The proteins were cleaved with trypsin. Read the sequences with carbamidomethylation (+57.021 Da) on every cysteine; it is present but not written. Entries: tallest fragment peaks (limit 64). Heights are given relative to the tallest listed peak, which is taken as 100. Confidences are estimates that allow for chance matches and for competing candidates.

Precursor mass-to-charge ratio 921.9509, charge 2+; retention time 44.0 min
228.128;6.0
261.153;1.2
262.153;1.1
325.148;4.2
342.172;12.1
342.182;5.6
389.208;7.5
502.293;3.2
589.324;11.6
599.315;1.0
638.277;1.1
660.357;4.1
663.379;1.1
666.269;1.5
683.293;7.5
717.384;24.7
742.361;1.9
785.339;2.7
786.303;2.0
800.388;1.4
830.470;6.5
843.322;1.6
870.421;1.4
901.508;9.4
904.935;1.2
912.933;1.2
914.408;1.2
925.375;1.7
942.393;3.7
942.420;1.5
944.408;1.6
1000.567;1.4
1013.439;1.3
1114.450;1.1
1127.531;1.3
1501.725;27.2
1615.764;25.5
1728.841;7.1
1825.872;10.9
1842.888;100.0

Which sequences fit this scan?
  NLNPDECVALGASIQGGK (prob. 0.99)

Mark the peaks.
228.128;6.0 [b(2)]
261.153;1.2 [y(3)]
262.153;1.1 [?]
325.148;4.2 [b(3)-17]
342.172;12.1 [b(3)]
342.182;5.6 [?]
389.208;7.5 [y(4)]
502.293;3.2 [y(5)]
589.324;11.6 [y(6)]
599.315;1.0 [?]
638.277;1.1 [?]
660.357;4.1 [y(7)]
663.379;1.1 [?]
666.269;1.5 [b(6)-17]
683.293;7.5 [b(6)]
717.384;24.7 [y(8)]
742.361;1.9 [y(15)-18^2]
785.339;2.7 [?]
786.303;2.0 [?]
800.388;1.4 [?]
830.470;6.5 [y(9)]
843.322;1.6 [b(7)]
870.421;1.4 [?]
901.508;9.4 [y(10)]
904.935;1.2 [?]
912.933;1.2 [p-18^2]
914.408;1.2 [?]
925.375;1.7 [b(8)-17]
942.393;3.7 [b(8)]
942.420;1.5 [?]
944.408;1.6 [?]
1000.567;1.4 [y(11)]
1013.439;1.3 [b(9)]
1114.450;1.1 [?]
1127.531;1.3 [?]
1501.725;27.2 [y(15)]
1615.764;25.5 [y(16)]
1728.841;7.1 [y(17)]
1825.872;10.9 [?]
1842.888;100.0 [p]

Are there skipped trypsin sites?
There are none.